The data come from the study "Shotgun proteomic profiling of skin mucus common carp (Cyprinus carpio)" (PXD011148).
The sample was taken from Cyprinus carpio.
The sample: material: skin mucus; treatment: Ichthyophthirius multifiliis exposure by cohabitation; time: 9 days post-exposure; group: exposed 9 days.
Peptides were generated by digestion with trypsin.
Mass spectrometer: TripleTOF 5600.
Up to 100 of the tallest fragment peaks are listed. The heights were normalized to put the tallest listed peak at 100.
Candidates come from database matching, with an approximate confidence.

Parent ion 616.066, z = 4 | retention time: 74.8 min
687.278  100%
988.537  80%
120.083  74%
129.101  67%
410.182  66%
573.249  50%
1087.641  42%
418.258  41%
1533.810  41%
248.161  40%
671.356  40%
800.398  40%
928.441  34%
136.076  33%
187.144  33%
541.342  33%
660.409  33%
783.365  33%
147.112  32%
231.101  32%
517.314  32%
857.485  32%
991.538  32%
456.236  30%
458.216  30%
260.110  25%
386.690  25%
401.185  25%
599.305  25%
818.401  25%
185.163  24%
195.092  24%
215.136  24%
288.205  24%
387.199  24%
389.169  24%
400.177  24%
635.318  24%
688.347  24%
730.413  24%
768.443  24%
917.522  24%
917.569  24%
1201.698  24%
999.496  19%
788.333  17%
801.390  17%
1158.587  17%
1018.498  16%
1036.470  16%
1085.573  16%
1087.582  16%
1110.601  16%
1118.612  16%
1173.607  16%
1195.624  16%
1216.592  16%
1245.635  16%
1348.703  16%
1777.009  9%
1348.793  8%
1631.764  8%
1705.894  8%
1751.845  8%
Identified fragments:
147.112	y1
248.161	y2
418.258	y4
917.522	y8
1087.641	y10
1201.698	y11
1533.810	y14
410.182	b4
573.249	b5
687.278	b6
928.441	b8
129.101	y1-H2O
120.083	imm F
136.076	imm Y
Putative peptide: SNAHYNLQNAFNVAEKELGLTK - high, 90%
Mods: none; Formula: C108H169N31O35; Bonds covered: 10 of 21; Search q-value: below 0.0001; Measured neutral mass: 2460.235 Da; Stretches of unproven order: S1-H4, L7-Q8, N9-F11, V13-A14, E15-L18, G19-L20